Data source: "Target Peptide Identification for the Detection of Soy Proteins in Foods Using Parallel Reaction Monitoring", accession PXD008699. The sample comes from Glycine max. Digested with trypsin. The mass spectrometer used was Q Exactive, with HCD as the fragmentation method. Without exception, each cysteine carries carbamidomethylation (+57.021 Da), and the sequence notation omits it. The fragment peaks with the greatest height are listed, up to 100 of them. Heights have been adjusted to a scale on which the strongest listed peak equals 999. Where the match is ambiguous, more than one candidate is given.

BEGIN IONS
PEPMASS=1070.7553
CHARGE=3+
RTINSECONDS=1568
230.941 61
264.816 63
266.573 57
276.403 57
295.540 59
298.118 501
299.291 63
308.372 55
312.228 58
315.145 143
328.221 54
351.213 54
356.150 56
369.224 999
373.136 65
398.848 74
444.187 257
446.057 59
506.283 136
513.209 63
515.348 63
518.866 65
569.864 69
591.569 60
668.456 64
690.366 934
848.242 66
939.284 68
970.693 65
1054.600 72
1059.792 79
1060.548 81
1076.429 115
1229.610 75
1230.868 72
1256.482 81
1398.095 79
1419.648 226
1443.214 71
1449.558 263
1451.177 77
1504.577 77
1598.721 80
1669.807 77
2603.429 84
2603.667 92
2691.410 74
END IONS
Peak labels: 369.224 (y3), 506.283 (y4), 690.366 (y6), 1060.548 (y9), 1419.648 (y12), 1076.429 (y18^2), 315.145 (b2), 444.187 (b3), 351.213 (y3-H2O), 298.118 (b2-NH3), 373.136 (int. QDE)
Candidate peptides:
* WQEQQDEDEDEDEDDEDEQIPSHPPR (fairly high)
Mass error: -0.4 ppm; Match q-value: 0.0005; Stretches of unproven order: W1-Q2, Q4-D8, E9-D14, D15-D17, E18-I20, P21-S22, P24-R26